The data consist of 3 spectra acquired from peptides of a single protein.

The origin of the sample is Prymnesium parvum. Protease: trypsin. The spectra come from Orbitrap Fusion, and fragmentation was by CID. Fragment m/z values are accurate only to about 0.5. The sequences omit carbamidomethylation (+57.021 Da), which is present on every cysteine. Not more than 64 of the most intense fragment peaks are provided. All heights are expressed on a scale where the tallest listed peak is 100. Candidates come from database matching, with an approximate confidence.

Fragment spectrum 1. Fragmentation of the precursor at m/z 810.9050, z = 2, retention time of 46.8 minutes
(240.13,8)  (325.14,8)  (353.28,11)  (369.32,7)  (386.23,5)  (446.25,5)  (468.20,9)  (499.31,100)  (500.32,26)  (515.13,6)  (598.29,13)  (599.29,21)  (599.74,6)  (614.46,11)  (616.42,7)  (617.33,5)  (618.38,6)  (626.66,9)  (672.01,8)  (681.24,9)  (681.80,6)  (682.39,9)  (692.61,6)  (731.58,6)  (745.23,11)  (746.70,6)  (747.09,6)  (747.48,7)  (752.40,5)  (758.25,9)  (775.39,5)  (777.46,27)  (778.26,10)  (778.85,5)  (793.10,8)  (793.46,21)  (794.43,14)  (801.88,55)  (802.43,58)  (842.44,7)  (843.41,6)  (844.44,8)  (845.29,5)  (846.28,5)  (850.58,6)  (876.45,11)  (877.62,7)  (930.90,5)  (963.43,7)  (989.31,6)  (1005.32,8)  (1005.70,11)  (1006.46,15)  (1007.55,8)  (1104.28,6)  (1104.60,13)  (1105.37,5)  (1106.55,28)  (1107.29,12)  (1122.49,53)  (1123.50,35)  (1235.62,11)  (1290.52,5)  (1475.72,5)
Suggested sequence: EEQKTEVYDPAAIK (confidence 0.99)
Annotated peaks: 499.31 (y5) | 500.32 (y5 isotope) | 515.13 (b4) | 598.29 (b5-H2O) | 599.29 (b5-NH3) | 614.46 (y6) | 616.42 (b5) | 745.23 (b6) | 777.46 (y7) | 801.88 (parent-H2O++) | 844.44 (b7) | 845.29 (b7 isotope) | 876.45 (y8) | 877.62 (y8 isotope) | 1005.70 (y9) | 1104.60 (b9-H2O) | 1106.55 (y10) | 1122.49 (b9) | 1123.50 (b9 isotope) | 1290.52 (b11)

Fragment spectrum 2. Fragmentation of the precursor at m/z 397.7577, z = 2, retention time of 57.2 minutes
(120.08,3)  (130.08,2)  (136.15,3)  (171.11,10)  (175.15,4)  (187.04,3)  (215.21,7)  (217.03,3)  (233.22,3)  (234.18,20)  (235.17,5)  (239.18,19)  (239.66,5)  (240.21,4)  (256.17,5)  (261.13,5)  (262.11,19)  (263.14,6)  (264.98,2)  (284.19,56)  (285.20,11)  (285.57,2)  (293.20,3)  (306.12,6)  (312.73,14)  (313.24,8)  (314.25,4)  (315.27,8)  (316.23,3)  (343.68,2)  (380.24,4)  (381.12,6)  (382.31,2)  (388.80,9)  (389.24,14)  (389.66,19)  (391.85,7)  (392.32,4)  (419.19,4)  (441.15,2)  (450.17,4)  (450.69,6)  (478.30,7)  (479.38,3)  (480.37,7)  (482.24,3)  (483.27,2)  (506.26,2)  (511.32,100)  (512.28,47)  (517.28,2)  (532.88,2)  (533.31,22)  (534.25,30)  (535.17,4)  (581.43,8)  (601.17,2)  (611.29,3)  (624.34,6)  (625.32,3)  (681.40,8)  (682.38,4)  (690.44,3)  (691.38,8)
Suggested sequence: LGLPVPAK (confidence 0.95)
Annotated peaks: 130.08 (y1-NH3) | 171.11 (b2) | 284.19 (b3) | 312.73 (y6++) | 315.27 (y3) | 388.80 (parent-H2O++) | 480.37 (b5) | 511.32 (y5) | 624.34 (y6) | 625.32 (y6 isotope) | 681.40 (y7) | 682.38 (y7 isotope)

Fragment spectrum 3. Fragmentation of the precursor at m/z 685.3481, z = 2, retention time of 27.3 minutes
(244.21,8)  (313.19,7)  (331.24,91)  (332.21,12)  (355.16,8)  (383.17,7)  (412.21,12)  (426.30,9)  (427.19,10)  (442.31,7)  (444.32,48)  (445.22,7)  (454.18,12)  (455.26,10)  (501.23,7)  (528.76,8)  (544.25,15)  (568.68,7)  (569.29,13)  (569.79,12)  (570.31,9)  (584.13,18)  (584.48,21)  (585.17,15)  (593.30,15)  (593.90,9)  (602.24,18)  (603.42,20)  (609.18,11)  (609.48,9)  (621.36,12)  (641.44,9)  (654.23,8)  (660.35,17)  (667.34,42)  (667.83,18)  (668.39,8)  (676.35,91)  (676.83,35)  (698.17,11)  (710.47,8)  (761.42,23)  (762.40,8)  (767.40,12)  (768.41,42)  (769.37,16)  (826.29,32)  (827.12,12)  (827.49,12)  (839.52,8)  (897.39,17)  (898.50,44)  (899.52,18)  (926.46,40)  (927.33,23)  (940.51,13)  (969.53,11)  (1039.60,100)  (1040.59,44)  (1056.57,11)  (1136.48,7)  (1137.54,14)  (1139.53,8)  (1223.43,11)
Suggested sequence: LAESAHTSEIPSK (confidence 0.99)
Annotated peaks: 313.19 (y3-H2O) | 331.24 (y3) | 383.17 (b4-H2O) | 426.30 (y4-H2O) | 444.32 (y4) | 445.22 (y4 isotope) | 454.18 (b5-H2O) | 528.76 (y10++) | 593.30 (y11++) | 660.35 (y6) | 676.35 (parent-H2O++) | 710.47 (b7) | 761.42 (y7) | 762.40 (y7 isotope) | 898.50 (y8) | 899.52 (y8 isotope) | 926.46 (b9) | 927.33 (b9 isotope) | 969.53 (y9) | 1039.60 (b10) | 1040.59 (b10 isotope) | 1056.57 (y10) | 1136.48 (b11)

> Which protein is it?
Uncharacterized protein (AB1Y20_011073, A0AB34IPF2).